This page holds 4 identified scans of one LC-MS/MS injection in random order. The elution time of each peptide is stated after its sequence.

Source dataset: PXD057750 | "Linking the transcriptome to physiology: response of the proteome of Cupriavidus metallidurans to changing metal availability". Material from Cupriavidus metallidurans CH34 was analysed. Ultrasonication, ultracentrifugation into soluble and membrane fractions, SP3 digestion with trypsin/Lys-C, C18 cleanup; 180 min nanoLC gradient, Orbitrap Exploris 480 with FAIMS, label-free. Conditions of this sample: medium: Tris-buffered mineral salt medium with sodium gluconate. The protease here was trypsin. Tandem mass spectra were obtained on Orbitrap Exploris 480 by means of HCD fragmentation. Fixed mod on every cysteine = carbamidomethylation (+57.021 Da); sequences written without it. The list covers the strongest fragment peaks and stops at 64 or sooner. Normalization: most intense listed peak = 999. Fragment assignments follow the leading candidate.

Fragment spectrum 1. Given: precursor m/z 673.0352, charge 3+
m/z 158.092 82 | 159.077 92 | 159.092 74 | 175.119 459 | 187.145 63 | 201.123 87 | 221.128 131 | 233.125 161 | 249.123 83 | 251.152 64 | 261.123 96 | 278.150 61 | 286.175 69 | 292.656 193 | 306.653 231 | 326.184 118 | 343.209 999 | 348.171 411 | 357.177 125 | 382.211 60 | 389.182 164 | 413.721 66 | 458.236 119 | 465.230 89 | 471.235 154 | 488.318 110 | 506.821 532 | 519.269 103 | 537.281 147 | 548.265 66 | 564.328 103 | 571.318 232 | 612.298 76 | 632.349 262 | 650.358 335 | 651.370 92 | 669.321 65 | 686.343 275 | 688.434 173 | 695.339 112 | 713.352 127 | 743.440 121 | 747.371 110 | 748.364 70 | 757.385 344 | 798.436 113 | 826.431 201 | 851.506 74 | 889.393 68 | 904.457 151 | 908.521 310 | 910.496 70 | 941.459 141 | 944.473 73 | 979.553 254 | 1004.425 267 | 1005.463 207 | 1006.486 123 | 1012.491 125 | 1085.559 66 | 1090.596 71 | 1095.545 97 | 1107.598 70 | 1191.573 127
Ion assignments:
y1+ +R 175.119
y4+ +LTV 488.318
y6+ +TV 688.434
y7+ +Y 851.506
y8+ +G 908.521
y9+ +A 979.553
y10+ +Q 1107.598
b2+ +LH 251.152
b5+ +GQT 537.281
b6+ +I 650.358
b8+ +PY 910.496
y1-NH3+ 158.092
y10-NH3+ 1090.596
b5-H2O+ 519.269
b6-H2O+ 632.349
internal PYQ 389.182
Peptide matches:
1. LHGQTIPYQAGYTVLTVR [99%]
RT: 88.5 min

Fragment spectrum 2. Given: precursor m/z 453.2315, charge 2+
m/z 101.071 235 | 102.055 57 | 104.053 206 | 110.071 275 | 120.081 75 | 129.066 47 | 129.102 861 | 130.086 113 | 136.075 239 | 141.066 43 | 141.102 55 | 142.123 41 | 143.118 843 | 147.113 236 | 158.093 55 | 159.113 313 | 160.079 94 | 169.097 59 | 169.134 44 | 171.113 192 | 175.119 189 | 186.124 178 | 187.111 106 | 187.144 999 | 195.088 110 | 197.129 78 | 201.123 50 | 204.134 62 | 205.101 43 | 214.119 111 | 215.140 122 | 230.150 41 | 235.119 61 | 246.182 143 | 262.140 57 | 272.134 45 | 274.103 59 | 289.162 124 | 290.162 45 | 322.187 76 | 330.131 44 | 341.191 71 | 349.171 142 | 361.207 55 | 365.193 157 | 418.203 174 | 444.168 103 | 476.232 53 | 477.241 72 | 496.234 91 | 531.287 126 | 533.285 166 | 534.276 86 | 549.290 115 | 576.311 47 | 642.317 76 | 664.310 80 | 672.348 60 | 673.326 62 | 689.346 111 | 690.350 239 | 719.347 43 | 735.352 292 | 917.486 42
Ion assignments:
y1+ +K 147.113
y2+ +D 262.140
y3+ +S 349.171
y5+ +SL 549.290
y6+ +D 664.310
y7+ +A 735.352
b2+ +GI 171.113
y1-H2O+ 129.102
y1-NH3+ 130.086
a2+ 143.118
internal ADS 274.103
Peptide matches:
1. GIADSLSDK [99%]
Further peaks fit a co-eluting peptide: HGLGMSDQIENR [z=3] - y1+ 175.119, b2+ 195.088, y2+ 289.162, b4+ 365.193, y3+ 418.203, b5+ 496.234, y4+ 531.287
RT: 34.6 min

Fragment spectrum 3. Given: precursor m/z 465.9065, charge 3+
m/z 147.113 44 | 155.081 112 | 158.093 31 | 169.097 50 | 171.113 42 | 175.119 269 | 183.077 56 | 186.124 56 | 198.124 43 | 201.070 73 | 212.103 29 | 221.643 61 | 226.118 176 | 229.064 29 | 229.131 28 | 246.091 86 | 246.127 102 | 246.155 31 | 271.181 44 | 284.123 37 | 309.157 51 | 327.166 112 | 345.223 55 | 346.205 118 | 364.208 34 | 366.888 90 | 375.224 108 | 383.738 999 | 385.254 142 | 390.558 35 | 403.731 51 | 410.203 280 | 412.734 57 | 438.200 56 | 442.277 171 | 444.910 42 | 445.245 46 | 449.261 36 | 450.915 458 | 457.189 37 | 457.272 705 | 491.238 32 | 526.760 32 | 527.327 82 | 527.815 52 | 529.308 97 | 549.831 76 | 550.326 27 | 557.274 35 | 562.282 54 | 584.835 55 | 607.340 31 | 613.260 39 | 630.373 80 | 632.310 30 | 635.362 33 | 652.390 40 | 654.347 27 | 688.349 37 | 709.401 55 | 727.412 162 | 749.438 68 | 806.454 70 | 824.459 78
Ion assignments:
y1+ +R 175.119
y2+ +A 246.155
y3+ +V 345.223
y4+ +P 442.277
y4++ 221.643
y5+ +S 529.308
y7+ +PT 727.412
y7++ 364.208
y8+ +P 824.459
y8++ 412.734
b2+ +MN 246.091
y1-NH3+ 158.093
y2-NH3+ 229.131
y7-H2O+ 709.401
y8-H2O+ 806.454
y8-H2O++ 403.731
b2-NH3+ 229.064
internal PQT-H2O 309.157
internal PQT 327.166
Peptide matches:
1. MNPQTPPTSPVAR [99%]
RT: 39.5 min

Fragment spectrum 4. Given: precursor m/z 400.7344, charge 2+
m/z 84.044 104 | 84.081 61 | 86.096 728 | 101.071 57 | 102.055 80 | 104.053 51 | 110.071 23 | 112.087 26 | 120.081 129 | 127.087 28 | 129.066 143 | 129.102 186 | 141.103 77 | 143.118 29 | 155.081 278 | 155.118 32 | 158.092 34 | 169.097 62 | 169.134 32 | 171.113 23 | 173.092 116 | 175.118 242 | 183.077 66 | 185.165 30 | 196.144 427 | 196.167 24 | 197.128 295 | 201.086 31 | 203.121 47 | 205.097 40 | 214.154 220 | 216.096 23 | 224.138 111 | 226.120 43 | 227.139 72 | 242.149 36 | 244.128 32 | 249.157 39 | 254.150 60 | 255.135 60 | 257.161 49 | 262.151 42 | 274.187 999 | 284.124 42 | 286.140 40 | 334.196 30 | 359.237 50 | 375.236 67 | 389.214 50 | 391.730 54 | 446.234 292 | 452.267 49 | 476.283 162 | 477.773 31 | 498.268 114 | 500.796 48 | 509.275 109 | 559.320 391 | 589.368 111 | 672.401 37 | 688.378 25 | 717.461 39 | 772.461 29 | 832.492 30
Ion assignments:
y1+ +R 175.118
y2+ +V 274.187
y3+ +D 389.214
y4+ +G 446.234
y5+ +L 559.320
y6+ +I 672.401
b2+ +QI 242.149
y1-NH3+ 158.092
y2-NH3+ 257.161
b2-H2O+ 224.138
b5-H2O+ 509.275
a1+ 101.071
a2+ 214.154
p-H2O++ 391.730
internal LG-CO 143.118
internal LG 171.113
internal LGD 286.140
imm Q-NH3 84.044
imm L/I 86.096
imm R-NH3 112.087
Peptide matches:
1. QILGDVR [99%]
RT: 36.9 min